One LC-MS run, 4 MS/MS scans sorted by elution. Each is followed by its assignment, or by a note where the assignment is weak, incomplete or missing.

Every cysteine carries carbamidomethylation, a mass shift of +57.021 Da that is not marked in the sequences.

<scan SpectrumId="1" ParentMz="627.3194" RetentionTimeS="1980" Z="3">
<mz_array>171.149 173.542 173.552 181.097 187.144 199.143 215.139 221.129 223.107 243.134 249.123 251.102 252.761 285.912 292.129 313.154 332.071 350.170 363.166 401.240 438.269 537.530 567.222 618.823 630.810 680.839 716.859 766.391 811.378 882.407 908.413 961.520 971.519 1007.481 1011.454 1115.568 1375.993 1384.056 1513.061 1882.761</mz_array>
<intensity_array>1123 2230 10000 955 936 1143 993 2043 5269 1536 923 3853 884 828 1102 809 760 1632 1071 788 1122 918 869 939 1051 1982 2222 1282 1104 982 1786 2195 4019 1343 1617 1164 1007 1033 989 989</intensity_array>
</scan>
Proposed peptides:
  SYVVAGSTGSPSVSYYKK, probability 90%
Monoisotopic mass: 1878.9363 Da | Measured neutral mass: 1878.936 Da | Order not shown by the fragments: S1-Y2, V4-A5, G6-T8, G9-S10, P11-Y15, Y16-K18
Fragment annotation: y3 438.269; y8 971.519; y10 1115.568; y13^2+ 680.839; b2 251.102; b3 350.170; a2 223.107

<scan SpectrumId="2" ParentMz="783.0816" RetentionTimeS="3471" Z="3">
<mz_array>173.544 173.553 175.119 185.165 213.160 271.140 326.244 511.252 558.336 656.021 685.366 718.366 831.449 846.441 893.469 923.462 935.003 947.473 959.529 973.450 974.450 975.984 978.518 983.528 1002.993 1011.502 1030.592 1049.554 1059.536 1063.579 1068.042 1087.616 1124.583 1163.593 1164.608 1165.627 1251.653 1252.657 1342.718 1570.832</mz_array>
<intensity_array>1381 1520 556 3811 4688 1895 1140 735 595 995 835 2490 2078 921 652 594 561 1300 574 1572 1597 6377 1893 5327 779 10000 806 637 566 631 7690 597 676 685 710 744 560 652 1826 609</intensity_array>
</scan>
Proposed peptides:
  VLIAGSDRFPQNAFICQALAR, probability 99%
Monoisotopic mass: 2346.2267 Da | Measured neutral mass: 2346.223 Da | Order not shown by the fragments: S6-D7, R8-F9, P10-Q11, Q17-A20
Fragment annotation: y1 175.119; y5 558.336; y6 718.366; y7 831.449; y8 978.518; y9 1049.554; y10 1163.593; y14^2+ 846.441; y16^2+ 947.473; y17^2+ 975.984; y18^2+ 1011.502; y19^2+ 1068.042; y20^2+ 1124.583; b2 213.160; b3 326.244; b9 959.529; b13^2+ 685.366; y18-NH3^2+ 1002.993; y19-NH3^2+ 1059.536; a2 185.165

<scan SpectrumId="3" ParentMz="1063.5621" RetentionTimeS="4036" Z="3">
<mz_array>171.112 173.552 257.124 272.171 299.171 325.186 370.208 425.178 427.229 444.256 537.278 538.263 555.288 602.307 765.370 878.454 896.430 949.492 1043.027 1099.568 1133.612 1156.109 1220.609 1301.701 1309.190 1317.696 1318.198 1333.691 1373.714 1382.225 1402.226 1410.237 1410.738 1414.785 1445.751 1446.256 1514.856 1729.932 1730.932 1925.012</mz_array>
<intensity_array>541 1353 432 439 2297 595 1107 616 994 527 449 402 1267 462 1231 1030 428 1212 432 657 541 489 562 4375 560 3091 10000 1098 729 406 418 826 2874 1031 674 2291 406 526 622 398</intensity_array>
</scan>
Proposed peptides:
  GLQAGQPNLILCGHSEVLPAALAIYMQAPR, probability 90%
Monoisotopic mass: 3187.6634 Da | Measured neutral mass: 3187.664 Da | Order not shown by the fragments: G1-L2, P7-H14, S15-V17, P19-A20, A21-L22, M26-A28, P29-R30
Fragment annotation: y2 272.171; y5 602.307; y6 765.370; y7 878.454; y8 949.492; y10 1133.612; y12 1301.701; y13 1414.785; y16 1729.932; y24^2+ 1317.696; y26^2+ 1410.237; y27^2+ 1445.751; b2 171.112; b3 299.171; b4 370.208; b5 427.229; b6 555.288; b23^2+ 1156.109; y24-NH3^2+ 1309.190; b6-H2O 537.278; b6-NH3 538.263; int. QAG 257.124; int. PNL 325.186; y16 iso1 1730.932

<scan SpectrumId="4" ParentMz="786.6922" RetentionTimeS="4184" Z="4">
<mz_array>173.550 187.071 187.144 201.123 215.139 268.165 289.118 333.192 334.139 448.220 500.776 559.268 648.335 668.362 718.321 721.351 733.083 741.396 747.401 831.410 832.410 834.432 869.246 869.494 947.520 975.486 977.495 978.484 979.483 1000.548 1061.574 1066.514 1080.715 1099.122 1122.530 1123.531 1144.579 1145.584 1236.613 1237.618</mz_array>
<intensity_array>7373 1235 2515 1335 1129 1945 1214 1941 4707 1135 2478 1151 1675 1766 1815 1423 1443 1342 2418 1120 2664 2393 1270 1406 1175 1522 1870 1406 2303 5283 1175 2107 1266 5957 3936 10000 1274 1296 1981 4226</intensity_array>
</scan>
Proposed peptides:
  QDKYSVLLPTYNERENLPLIVWLLVK, probability 60%
Measured neutral mass: 3142.740 Da
Fragment annotation: y9 1080.715; y18^2+ 1099.122; y18^3+ 733.083; b6 721.351; b7 834.432; b8 947.520

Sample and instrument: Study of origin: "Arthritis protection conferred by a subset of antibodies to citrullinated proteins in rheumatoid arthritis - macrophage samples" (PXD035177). The sample was taken from Mus musculus. Digest: trypsin. The measurements used Orbitrap Fusion Lumos as the mass spectrometer and HCD for fragmentation.